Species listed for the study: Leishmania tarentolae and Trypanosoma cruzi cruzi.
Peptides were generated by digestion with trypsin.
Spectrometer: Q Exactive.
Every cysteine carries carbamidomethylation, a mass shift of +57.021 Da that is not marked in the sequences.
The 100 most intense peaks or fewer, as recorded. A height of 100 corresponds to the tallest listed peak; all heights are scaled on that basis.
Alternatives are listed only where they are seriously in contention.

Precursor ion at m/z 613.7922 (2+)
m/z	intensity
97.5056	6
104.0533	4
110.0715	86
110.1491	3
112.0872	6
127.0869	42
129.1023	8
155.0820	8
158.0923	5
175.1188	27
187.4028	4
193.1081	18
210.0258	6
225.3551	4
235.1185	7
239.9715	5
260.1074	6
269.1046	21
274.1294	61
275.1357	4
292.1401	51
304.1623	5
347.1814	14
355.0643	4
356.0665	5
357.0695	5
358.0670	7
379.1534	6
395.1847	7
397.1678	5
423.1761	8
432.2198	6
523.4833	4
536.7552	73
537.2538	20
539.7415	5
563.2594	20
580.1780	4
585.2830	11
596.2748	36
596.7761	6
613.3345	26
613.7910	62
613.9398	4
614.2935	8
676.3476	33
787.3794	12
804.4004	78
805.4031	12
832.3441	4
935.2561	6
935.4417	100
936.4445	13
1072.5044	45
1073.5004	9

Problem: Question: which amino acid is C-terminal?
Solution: R (arginine).

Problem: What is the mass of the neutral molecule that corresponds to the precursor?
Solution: Take the m/z, subtract 1.00728, multiply what remains by 2, and you get 1225.570 Da.

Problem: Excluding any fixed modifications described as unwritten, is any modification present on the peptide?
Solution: Modifications to report: none.

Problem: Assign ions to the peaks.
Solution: 175.12 y1 +R | 304.16 y2 +E | 432.22 y3 +Q | 563.26 y4 +M | 676.35 y5 +L | 804.40 y6 +Q | 935.44 y7 +M | 1072.50 y8 +H | 536.76 y8++ | 585.28 y9++ +P | 155.08 b2 +GP | 292.14 b3 +H | 423.18 b4 +M | 158.09 y1-NH3 | 787.38 y6-NH3 | 274.13 b3-H2O | 127.09 a2 | 395.18 a4 | 613.79 prec++ | 235.12 internal-PH | 260.11 internal-MQ | 269.10 internal-HM | 397.17 internal-HMQ | 104.05 imm(M) | 110.07 imm(H) | 112.09 imm(R-NH3) | 275.14 b3-H2O iso1 | 537.25 y8++ iso1 | 614.29 prec++ iso1 | 805.40 y6 iso1 | 936.44 y7 iso1 | 1073.50 y8 iso1

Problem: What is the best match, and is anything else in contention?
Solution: GPHMQLMQER (99%)

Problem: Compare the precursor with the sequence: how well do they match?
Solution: m/z calculated: 613.7921. Resulting error: +0.2 ppm.

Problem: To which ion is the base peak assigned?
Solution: The ion y7 gives the peak at m/z 935.4417; it corresponds to the last 7 residues (MQLMQER), charge 1+.

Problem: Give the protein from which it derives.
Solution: Uncharacterized protein (C3747_211g30, A0A2V2VUA8, Trypanosoma cruzi), residues 205 to 214 (shared; other genes: 1).

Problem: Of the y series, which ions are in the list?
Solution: y1, y2, y3, y4, y5, y6, y7, y8 and y9.